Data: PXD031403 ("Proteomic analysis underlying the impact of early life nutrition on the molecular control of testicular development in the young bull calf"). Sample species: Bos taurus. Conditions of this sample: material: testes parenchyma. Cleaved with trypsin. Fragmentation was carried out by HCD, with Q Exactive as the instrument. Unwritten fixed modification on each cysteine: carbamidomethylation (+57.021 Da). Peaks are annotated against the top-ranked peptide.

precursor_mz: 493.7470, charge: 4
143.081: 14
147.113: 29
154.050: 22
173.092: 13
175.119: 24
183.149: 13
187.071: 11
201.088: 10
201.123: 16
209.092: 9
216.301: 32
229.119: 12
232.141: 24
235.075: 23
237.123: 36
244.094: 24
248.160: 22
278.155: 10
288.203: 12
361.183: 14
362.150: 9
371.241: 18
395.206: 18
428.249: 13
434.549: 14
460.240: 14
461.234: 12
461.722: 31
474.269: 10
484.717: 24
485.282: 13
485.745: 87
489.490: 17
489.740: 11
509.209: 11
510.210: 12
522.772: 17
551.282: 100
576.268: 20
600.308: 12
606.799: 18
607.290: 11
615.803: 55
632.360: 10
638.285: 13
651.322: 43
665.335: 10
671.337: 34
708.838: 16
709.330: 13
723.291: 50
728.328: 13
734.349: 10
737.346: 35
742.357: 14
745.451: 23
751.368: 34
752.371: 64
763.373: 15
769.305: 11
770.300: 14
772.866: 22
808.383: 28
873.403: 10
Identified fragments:
ion	m/z
y1	175.12
y2	232.14
y3	361.18
y4	474.27
y6	751.37
y8²⁺	522.77
y9²⁺	551.28
y10²⁺	615.80
y11²⁺	651.32
y11³⁺	434.55
y12²⁺	708.84
y13²⁺	737.35
y14²⁺	772.87
y15²⁺	808.38
y17⁴⁺	461.72
b4	428.25
b7	671.34
y6-NH3	734.35
y10-H2O²⁺	606.80
y10-NH3²⁺	607.29
precursor-NH3⁴⁺	489.49
internal AGD	244.09
precursor-NH3⁴⁺ 13C	489.74
First choice: KVEAAGDAEGHRNYLEGR (confident, 99%)
Modified residues: none
Chemical formula: C82H130N28O29
Calculated monoisotopic mass: 1970.9559 Da
Intensity explained: 43%
Cleavages seen: 14 of 17
Order not shown by the fragments: V2-E3, H11-R12, N13-Y14